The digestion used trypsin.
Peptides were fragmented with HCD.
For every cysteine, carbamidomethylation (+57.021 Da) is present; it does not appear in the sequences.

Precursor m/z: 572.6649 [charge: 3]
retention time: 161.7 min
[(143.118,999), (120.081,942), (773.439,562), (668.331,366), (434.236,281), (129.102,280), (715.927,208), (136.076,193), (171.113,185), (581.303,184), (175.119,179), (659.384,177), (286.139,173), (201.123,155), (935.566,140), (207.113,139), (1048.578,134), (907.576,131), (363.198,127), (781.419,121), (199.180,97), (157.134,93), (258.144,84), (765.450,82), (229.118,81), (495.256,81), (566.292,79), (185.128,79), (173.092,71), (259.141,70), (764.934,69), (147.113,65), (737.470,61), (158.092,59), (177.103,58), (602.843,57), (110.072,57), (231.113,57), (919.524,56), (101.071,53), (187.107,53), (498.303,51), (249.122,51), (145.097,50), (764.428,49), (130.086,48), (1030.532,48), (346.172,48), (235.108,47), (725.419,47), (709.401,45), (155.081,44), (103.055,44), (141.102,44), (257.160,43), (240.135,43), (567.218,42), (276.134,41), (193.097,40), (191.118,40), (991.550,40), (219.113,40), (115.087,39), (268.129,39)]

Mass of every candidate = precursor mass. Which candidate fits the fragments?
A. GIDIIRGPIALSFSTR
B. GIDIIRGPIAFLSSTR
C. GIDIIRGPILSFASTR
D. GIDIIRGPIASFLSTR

GIDIIRGPILSFASTR, candidate C.

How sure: almost certain
Marked peaks:
120.081 → immonium F
143.118 → a2
155.081 → internal-GP
158.092 → y1-NH3
171.113 → b2
175.119 → y1
191.118 → internal-FA-CO
201.123 → internal-LS
207.113 → internal-SF-CO
219.113 → internal-FA
229.118 → internal-ID
235.108 → internal-SF
258.144 → a3
259.141 → y2-NH3
268.129 → b3-H2O
286.139 → b3
346.172 → y3-NH3
363.198 → y3
434.236 → y4
498.303 → internal-DIIR
581.303 → y5
602.843 → y11^2
659.384 → y12^2
668.331 → y6
715.927 → y13^2
764.428 → y14-H2O^2
764.934 → y14-NH3^2
773.439 → y14^2
781.419 → y7
907.576 → a9
935.566 → b9
991.550 → y9
1048.578 → y10